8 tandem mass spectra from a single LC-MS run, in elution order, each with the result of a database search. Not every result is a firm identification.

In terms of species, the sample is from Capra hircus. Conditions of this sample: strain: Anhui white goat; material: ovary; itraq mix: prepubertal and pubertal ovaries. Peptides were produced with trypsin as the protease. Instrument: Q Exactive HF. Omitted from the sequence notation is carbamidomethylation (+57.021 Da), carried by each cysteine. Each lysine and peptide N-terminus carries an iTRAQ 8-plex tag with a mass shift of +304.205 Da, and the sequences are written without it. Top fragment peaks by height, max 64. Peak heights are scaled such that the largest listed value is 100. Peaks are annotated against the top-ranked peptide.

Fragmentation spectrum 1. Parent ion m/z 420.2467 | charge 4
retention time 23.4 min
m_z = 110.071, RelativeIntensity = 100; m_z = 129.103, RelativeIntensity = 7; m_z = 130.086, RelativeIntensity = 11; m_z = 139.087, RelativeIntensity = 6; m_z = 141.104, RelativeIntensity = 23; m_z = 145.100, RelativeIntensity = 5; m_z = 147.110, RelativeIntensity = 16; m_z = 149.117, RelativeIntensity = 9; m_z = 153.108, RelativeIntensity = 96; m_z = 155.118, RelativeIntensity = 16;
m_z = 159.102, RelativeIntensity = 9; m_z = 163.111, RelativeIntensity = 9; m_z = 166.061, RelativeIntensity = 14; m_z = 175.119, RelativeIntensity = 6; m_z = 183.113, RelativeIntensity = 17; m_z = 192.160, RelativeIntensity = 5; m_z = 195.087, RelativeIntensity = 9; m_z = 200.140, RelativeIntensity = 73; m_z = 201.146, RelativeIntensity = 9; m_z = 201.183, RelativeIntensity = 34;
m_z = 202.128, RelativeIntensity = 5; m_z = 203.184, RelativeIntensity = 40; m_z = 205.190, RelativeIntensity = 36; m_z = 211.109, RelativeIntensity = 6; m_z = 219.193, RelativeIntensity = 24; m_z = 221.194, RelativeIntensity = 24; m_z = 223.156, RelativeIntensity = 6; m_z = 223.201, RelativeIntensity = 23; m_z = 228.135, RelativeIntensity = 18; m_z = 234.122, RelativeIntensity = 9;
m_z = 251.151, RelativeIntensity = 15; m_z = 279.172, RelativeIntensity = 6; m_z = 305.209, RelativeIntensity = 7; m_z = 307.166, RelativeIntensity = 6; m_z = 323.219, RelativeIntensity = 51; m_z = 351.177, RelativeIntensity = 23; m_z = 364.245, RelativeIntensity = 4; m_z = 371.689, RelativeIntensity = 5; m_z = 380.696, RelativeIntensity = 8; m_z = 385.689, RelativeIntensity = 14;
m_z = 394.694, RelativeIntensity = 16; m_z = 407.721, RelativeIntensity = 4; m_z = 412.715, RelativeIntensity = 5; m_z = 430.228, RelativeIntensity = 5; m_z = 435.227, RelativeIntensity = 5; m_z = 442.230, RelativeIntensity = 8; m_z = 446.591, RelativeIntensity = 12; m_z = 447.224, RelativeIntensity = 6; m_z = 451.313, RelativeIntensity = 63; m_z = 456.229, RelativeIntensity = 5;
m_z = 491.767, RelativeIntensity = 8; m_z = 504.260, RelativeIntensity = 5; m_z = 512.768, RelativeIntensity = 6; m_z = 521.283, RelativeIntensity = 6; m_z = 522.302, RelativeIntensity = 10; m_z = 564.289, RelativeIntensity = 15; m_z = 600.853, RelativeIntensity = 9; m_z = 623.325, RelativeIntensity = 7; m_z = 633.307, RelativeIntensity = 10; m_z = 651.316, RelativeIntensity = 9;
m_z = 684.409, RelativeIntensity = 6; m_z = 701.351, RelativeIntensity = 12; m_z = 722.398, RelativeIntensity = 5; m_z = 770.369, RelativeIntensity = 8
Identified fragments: [(110.071, "immonium H"), (451.313, "y1"), (512.768, "b7-NH3++"), (521.283, "b7++")]
Peptide matches: {"NIIHGSDSVK": "60%"}

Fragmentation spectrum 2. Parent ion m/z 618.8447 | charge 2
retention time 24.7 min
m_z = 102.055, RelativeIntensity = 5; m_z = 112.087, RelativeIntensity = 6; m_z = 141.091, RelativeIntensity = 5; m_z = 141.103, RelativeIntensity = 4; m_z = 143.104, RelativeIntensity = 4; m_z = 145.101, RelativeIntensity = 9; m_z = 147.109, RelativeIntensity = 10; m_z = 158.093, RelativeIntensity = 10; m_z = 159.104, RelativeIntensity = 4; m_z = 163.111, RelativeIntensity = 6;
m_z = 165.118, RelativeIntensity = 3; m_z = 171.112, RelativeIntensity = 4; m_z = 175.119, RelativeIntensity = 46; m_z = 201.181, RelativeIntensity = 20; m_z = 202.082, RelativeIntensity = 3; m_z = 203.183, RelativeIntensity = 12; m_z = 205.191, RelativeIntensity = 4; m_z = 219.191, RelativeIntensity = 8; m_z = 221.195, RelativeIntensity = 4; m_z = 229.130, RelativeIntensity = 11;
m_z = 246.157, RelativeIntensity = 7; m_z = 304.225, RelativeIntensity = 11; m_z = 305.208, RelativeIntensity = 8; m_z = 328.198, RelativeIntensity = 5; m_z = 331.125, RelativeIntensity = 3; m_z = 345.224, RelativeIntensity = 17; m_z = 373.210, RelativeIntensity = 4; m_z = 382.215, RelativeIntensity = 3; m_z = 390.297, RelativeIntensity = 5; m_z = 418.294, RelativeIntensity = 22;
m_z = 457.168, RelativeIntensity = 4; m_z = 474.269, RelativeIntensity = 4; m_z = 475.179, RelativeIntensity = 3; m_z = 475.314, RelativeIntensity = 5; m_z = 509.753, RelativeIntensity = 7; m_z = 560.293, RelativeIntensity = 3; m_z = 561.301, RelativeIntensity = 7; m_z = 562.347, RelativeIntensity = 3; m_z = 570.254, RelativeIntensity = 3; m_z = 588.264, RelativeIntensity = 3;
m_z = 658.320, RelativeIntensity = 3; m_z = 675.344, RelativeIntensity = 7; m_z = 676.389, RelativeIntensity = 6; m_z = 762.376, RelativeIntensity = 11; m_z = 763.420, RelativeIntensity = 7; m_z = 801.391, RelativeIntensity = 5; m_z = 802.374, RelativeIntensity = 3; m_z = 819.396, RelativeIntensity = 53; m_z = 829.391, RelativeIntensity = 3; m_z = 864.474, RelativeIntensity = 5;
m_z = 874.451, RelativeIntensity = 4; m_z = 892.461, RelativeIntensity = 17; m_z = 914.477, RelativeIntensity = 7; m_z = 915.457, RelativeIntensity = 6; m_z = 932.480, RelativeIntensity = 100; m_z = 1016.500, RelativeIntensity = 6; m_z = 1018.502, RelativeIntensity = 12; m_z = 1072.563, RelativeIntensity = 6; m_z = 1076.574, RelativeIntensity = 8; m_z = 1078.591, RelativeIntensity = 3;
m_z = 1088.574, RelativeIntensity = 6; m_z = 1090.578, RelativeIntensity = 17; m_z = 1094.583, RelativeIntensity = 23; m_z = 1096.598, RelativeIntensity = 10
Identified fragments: [(102.055, "immonium E"), (112.087, "immonium R-NH3"), (158.093, "y1-NH3"), (171.112, "VA internal"), (175.119, "y1"), (202.082, "SN internal"), (229.130, "y2-NH3"), (246.157, "y2"), (328.198, "y3-NH3"), (331.125, "NSE internal"), (345.224, "y3"), (390.297, "a1"), (418.294, "b1"), (474.269, "y4"), (475.314, "b2"), (561.301, "y5"), (562.347, "b3"), (658.320, "y6-NH3"), (675.344, "y6"), (676.389, "b4"), (762.376, "y7"), (763.420, "b5"), (801.391, "y8-H2O"), (802.374, "y8-NH3"), (819.396, "y8"), (864.474, "a6"), (874.451, "b6-H2O"), (892.461, "b6")]
Peptide matches: {"LGSNSEVAR": "99%"}
Intensity explained: 45%

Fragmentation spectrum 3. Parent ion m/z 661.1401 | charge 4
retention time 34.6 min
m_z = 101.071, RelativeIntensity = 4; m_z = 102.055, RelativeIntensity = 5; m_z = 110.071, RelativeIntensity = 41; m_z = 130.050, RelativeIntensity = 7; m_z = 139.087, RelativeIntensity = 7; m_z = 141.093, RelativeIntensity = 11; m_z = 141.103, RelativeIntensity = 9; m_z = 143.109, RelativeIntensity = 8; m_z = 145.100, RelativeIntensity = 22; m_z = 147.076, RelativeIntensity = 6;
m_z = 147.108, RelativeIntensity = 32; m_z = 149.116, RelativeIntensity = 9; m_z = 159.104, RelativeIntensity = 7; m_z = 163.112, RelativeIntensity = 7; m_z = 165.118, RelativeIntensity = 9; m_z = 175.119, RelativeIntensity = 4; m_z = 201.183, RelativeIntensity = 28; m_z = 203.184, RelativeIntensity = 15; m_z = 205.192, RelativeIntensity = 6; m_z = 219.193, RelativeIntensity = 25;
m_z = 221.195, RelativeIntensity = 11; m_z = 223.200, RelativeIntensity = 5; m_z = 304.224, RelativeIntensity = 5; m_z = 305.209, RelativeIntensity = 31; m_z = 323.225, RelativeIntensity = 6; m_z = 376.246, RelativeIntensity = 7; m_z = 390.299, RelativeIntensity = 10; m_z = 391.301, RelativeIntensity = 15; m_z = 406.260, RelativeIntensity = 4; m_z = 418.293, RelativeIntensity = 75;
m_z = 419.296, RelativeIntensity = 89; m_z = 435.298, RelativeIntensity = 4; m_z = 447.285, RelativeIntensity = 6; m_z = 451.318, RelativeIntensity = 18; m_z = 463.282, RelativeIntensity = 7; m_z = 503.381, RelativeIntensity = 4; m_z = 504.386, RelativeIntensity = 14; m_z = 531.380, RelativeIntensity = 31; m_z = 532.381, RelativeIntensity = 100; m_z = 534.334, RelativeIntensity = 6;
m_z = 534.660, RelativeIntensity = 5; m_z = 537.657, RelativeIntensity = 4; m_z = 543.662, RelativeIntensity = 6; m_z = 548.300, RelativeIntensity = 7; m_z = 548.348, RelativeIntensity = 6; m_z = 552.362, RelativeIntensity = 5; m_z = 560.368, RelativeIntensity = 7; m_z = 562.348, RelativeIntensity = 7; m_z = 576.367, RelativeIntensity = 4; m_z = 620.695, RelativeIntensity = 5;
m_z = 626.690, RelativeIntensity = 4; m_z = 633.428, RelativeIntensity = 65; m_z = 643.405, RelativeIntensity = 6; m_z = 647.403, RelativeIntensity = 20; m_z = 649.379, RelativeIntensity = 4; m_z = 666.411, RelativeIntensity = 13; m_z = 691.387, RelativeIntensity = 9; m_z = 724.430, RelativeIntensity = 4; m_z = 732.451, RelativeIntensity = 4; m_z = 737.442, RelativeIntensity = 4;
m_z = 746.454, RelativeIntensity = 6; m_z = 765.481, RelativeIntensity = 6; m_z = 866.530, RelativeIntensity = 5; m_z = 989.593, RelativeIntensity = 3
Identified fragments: [(102.055, "immonium E"), (110.071, "immonium H"), (406.260, "b1"), (451.318, "y1"), (463.282, "b2"), (543.662, "b10+++"), (552.362, "y2"), (562.348, "b3"), (647.403, "b7++"), (649.379, "y3-NH3"), (666.411, "y3"), (691.387, "b4"), (737.442, "b9-H2O++"), (746.454, "b9++"), (765.481, "y4"), (866.530, "y5")]
Peptide matches: {"TGVELGKPTHFTVNTK": "99%"}
Intensity explained: 17%

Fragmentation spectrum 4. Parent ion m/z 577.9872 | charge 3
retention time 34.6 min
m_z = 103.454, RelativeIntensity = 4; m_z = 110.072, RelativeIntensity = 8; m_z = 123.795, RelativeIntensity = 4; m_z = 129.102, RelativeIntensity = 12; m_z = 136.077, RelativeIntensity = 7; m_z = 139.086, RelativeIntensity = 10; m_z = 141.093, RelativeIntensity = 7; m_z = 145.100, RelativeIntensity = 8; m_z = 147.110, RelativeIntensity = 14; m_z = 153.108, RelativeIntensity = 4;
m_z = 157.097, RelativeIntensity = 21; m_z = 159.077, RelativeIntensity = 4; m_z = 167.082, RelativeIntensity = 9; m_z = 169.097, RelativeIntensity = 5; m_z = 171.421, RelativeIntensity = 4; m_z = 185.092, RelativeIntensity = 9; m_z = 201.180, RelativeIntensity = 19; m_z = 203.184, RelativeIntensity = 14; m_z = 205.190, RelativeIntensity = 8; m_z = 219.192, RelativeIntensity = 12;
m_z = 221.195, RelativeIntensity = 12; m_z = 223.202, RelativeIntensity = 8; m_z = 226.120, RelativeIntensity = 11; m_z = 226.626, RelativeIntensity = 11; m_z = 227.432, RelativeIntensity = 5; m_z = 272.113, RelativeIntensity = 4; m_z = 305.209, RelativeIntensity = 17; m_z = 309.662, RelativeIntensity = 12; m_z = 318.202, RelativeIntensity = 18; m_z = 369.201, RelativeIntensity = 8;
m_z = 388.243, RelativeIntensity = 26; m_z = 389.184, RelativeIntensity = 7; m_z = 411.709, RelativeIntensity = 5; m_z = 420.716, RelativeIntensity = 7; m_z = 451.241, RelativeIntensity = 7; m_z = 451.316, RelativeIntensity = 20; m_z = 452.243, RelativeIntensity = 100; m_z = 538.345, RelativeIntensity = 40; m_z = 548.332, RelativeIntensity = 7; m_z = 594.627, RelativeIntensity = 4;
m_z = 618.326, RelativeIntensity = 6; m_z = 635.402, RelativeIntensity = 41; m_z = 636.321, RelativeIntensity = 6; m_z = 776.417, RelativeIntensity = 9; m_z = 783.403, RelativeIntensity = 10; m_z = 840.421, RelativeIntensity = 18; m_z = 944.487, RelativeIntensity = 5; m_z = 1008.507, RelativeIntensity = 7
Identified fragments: [(129.102, "GV-CO internal"), (157.097, "GV internal"), (159.077, "SA internal"), (167.082, "PS-H2O internal"), (169.097, "AP internal"), (185.092, "PS internal"), (305.209, "intact tag"), (318.202, "y3++"), (451.316, "y1"), (452.243, "b1"), (538.345, "y2"), (618.326, "b3-H2O"), (635.402, "y3"), (636.321, "b3"), (776.417, "b5-CH4SO"), (783.403, "b4"), (840.421, "b5"), (1008.507, "b7-H2O")]
Peptide matches: {"M[Oxidation]PSFGVSAPSK": "99%"}
Intensity explained: 57% | Species: Capra hircus

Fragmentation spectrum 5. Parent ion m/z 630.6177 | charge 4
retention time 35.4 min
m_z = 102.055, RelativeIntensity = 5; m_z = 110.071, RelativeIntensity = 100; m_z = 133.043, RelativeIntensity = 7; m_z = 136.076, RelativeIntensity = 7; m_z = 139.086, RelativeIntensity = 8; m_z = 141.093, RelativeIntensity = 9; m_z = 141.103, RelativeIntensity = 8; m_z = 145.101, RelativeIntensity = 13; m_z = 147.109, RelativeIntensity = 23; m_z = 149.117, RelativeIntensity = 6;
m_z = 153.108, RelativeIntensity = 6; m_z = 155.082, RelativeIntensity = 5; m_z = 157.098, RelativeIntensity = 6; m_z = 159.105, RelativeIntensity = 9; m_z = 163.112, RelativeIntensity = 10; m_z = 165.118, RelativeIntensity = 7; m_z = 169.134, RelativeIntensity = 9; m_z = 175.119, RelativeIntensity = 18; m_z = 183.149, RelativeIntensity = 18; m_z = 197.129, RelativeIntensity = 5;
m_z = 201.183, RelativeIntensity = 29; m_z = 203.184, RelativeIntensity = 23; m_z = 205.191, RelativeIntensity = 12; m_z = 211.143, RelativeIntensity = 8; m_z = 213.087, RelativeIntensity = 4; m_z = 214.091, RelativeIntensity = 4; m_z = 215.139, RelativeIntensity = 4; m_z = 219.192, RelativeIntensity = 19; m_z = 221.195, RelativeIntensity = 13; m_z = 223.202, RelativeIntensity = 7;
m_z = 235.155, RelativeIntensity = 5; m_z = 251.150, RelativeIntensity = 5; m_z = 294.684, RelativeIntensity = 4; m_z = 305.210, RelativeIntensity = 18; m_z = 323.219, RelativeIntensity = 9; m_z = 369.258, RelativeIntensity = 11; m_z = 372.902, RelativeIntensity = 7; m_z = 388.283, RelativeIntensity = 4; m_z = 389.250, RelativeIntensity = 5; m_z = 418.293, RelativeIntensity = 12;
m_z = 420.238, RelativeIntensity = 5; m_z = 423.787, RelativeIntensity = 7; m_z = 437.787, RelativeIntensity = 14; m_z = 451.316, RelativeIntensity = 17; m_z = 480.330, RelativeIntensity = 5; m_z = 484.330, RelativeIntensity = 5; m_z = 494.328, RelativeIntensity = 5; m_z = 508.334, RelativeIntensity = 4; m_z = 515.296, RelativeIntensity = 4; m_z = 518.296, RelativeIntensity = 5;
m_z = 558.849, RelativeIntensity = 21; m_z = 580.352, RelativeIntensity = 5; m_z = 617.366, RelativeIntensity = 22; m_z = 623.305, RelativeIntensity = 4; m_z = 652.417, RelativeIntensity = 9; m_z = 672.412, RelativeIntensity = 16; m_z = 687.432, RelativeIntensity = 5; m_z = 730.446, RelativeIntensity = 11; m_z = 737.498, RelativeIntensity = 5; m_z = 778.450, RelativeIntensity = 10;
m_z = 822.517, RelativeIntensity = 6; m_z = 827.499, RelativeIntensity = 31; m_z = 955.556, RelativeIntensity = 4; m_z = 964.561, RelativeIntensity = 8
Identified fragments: [(102.055, "immonium E"), (110.071, "immonium H"), (175.119, "y1"), (183.149, "PI-CO internal"), (197.129, "TL-H2O internal"), (211.143, "PI internal"), (213.087, "PD internal"), (215.139, "TL internal"), (251.150, "HL internal"), (305.210, "intact tag"), (369.258, "b1++"), (372.902, "b4+++"), (389.250, "y3"), (437.787, "b2++"), (494.328, "b3++"), (518.296, "y4"), (558.849, "b4++"), (617.366, "y5"), (672.412, "b6++"), (730.446, "y6"), (778.450, "b8++"), (827.499, "y7"), (964.561, "y8")]
Peptide matches: {"KHLEINPDHPIVETLR": "99%"}
Intensity explained: 49%

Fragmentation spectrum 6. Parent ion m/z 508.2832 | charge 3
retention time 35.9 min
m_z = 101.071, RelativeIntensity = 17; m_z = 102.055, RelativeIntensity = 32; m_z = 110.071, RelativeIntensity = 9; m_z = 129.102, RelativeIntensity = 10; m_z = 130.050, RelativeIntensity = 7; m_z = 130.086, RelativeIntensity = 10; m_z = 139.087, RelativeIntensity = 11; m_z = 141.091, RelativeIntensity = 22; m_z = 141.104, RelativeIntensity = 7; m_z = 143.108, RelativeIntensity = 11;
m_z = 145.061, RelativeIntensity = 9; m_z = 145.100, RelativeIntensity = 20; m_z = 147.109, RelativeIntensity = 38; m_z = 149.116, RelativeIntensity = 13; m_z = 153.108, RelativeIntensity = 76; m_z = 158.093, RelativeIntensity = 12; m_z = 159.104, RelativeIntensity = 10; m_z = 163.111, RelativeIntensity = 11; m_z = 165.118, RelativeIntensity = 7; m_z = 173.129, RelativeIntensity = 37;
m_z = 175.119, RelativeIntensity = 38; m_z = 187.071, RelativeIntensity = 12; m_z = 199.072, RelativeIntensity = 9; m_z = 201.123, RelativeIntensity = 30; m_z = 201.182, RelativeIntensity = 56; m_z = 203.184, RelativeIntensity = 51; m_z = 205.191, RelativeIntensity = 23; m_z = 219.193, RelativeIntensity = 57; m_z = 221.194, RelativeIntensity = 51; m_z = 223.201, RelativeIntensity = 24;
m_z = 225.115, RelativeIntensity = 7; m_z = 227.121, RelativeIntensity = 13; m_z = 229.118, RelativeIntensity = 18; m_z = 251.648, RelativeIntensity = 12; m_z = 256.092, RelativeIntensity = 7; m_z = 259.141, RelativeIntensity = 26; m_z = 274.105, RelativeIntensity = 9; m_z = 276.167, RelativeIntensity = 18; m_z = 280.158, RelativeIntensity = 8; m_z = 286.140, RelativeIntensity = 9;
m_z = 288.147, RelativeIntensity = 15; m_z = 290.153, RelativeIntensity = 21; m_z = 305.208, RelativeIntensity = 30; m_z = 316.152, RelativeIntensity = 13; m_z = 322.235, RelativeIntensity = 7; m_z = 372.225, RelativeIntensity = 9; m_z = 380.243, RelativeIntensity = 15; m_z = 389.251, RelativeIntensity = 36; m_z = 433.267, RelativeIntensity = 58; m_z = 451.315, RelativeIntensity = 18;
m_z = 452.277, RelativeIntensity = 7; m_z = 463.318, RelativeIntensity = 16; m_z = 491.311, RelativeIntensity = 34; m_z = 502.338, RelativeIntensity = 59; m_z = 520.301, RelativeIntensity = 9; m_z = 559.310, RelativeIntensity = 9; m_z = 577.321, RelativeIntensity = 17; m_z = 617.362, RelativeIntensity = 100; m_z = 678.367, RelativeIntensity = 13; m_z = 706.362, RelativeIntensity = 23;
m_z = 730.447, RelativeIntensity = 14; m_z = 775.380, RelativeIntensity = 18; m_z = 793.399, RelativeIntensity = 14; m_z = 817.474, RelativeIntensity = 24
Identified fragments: [(101.071, "immonium Q"), (102.055, "immonium E"), (158.093, "y1-NH3"), (175.119, "y1"), (256.092, "SGE-H2O internal"), (259.141, "y2-NH3"), (274.105, "SGE internal"), (276.167, "y2"), (316.152, "SID internal"), (372.225, "y3-NH3"), (389.251, "y3"), (433.267, "b1"), (502.338, "y4"), (520.301, "b2"), (559.310, "b3-H2O"), (577.321, "b3"), (617.362, "y5"), (706.362, "b4"), (730.447, "y6"), (775.380, "b5-H2O"), (793.399, "b5"), (817.474, "y7")]
Peptide matches: {"QSGESIDIITR": "99%"}
Intensity explained: 39%

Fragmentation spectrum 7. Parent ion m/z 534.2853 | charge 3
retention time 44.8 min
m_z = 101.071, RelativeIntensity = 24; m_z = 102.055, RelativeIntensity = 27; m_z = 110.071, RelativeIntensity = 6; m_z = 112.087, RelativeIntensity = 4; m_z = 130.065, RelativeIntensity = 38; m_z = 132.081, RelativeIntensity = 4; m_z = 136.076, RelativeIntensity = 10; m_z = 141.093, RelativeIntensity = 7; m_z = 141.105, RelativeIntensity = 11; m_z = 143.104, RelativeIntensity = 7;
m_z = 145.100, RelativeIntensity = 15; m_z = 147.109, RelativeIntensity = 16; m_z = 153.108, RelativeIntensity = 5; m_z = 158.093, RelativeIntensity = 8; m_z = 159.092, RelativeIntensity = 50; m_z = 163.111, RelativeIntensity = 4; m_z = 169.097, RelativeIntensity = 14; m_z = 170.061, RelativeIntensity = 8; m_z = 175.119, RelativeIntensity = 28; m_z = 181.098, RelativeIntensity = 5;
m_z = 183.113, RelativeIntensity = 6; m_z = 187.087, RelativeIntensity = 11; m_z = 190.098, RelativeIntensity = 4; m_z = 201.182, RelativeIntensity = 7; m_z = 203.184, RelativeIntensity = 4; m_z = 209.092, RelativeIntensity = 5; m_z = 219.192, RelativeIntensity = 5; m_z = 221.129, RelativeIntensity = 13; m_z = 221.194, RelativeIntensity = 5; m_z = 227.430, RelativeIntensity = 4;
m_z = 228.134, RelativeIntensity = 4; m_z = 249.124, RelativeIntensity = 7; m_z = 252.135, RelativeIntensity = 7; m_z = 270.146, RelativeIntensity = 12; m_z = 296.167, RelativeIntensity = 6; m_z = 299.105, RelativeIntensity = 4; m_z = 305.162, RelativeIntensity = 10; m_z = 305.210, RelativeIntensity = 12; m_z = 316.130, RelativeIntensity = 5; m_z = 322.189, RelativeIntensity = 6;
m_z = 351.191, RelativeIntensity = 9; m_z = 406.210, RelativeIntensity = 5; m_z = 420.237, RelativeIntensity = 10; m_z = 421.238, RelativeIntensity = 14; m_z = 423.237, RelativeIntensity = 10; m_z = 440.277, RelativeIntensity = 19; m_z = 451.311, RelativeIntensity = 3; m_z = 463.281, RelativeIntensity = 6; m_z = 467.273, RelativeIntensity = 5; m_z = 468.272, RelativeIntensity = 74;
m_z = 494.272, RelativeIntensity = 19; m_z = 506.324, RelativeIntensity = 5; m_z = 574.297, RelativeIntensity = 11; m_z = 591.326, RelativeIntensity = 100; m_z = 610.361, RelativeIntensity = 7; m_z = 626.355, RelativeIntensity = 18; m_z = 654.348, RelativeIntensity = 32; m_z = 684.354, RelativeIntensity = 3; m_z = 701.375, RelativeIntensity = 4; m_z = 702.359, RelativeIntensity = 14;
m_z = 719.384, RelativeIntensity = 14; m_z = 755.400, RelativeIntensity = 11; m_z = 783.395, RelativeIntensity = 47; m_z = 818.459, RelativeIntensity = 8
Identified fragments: [(101.071, "immonium Q"), (102.055, "immonium E"), (112.087, "immonium R-NH3"), (136.076, "immonium Y"), (158.093, "y1-NH3"), (159.092, "immonium W"), (169.097, "PA internal"), (175.119, "y1"), (221.129, "TF-CO internal"), (228.134, "VQ internal"), (249.124, "TF internal"), (252.135, "PAT-H2O internal"), (270.146, "PAT internal"), (296.167, "y5++"), (305.162, "y2-NH3"), (305.210, "intact tag"), (316.130, "WE internal"), (322.189, "y2"), (351.191, "y6-H2O++"), (406.210, "y3-NH3"), (423.237, "y3"), (440.277, "a1"), (468.272, "b1"), (494.272, "y4"), (574.297, "y5-NH3"), (591.326, "y5"), (626.355, "a2"), (654.348, "b2"), (701.375, "y6-H2O"), (702.359, "y6-NH3"), (719.384, "y6"), (755.400, "a3"), (783.395, "b3"), (818.459, "y7")]
Peptide matches: {"YWEVQPATFR": "99%"}
Intensity explained: 73%

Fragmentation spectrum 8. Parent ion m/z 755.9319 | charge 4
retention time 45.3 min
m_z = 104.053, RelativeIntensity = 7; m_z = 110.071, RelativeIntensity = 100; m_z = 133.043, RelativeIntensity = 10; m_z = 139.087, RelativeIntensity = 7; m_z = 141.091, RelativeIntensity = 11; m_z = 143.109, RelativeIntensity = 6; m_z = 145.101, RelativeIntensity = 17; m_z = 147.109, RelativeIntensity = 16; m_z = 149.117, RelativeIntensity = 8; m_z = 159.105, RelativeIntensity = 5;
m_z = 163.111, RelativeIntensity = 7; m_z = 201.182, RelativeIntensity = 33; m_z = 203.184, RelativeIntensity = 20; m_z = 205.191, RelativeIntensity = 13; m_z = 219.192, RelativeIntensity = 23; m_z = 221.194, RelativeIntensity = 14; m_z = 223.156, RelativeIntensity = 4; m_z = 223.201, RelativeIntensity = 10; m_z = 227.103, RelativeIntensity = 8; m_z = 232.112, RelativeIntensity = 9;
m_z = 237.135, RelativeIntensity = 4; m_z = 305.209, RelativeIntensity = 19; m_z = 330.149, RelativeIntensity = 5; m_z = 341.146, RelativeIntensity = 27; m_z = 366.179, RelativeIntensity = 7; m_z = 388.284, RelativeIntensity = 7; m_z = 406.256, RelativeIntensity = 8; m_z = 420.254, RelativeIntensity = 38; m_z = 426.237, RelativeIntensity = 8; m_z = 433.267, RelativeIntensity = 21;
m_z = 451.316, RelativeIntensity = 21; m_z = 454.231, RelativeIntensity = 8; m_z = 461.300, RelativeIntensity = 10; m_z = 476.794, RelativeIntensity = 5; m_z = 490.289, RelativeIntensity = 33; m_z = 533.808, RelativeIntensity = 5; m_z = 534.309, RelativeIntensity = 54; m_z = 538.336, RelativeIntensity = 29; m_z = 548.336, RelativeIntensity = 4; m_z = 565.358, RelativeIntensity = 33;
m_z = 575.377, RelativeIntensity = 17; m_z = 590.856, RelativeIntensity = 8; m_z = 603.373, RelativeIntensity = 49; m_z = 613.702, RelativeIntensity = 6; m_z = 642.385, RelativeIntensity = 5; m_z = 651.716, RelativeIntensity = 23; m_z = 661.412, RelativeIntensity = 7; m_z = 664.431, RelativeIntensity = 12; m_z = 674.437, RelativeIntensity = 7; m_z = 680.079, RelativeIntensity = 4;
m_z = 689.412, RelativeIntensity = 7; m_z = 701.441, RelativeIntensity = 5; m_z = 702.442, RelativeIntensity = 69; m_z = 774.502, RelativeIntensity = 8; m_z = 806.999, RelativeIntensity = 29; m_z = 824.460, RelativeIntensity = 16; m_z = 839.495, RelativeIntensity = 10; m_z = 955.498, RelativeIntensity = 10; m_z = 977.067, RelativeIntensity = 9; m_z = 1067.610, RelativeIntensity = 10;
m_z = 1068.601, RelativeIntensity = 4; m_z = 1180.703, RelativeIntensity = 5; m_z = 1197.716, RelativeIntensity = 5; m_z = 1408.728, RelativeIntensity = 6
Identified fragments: [(104.053, "immonium M"), (110.071, "immonium H"), (133.043, "immonium C(cam)"), (227.103, "PE internal"), (237.135, "VH internal"), (305.209, "intact tag"), (341.146, "PEN internal"), (366.179, "HLD internal"), (420.254, "b5++"), (433.267, "b1"), (451.316, "y1"), (454.231, "PENI internal"), (476.794, "b6++"), (490.289, "b2"), (534.309, "b7++"), (538.336, "b9+++"), (548.336, "y2-NH3"), (565.358, "y2"), (575.377, "a3"), (590.856, "b8++"), (603.373, "b3"), (613.702, "b11+++"), (651.716, "b12+++"), (661.412, "DLK internal"), (664.431, "y3"), (689.412, "b13+++"), (702.442, "b4"), (774.502, "LDLK internal"), (806.999, "b9++"), (824.460, "y4"), (839.495, "b5"), (955.498, "y5"), (977.067, "b12++"), (1067.610, "b7"), (1180.703, "b8"), (1408.728, "y9")]
Peptide matches: {"QGIVHLDLKPENIMCVNK": "99%"}
Intensity explained: 73% | Species: Capra hircus